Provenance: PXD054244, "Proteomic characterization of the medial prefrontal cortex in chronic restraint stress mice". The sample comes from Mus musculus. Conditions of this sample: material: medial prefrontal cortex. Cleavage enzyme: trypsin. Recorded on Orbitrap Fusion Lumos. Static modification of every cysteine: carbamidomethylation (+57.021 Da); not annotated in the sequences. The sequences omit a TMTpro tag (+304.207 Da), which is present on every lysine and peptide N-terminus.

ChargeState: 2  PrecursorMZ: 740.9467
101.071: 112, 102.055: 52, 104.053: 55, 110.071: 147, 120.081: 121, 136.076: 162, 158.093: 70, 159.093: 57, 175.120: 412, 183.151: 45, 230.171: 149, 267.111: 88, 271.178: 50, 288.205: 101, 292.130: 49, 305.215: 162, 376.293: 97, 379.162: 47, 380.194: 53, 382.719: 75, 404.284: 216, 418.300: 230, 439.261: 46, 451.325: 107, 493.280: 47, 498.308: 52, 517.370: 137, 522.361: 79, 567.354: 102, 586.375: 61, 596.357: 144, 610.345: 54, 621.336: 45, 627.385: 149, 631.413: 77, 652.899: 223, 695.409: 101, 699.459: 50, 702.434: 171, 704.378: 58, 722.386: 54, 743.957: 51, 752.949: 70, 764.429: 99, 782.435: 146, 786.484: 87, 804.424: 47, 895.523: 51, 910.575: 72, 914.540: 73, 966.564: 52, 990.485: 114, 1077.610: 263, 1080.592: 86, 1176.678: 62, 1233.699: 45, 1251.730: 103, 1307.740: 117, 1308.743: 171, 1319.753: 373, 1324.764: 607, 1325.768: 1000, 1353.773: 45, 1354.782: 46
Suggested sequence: VYQSLANLIR
Est. probability: 0.99
PTMs: only the fixed ones; Chemical formula: C61[13C]7H114N16[15N]2O18; Theoretical neutral mass: 1479.8734 Da; Precursor error: +3.7 ppm; Explained intensity: 34%; Cleavages seen: 9 of 9; Source protein: CRK SH3-binding GNRP (Rapgef1, Q3UHC1); Location: 174-183; Measured neutral mass: 1479.879 Da; Order taken from the database: none
Peak labels:
ion	m/z
y1	175.120
y9	1077.610
b1	404.284
tag ion	305.215
immonium Y	136.076
b4	782.435
immonium Q	101.071
b2	567.354
y2	288.205
b3	695.409
b4-H2O	764.429
a1	376.293
y7	786.484
b7	1080.592
y8	914.540
y1-NH3	158.093
b8-NH3	1176.678
y5	586.375
y4-NH3	498.308
b6	966.564
b5	895.523
y2-NH3	271.178
y6	699.459
internal YQS	379.162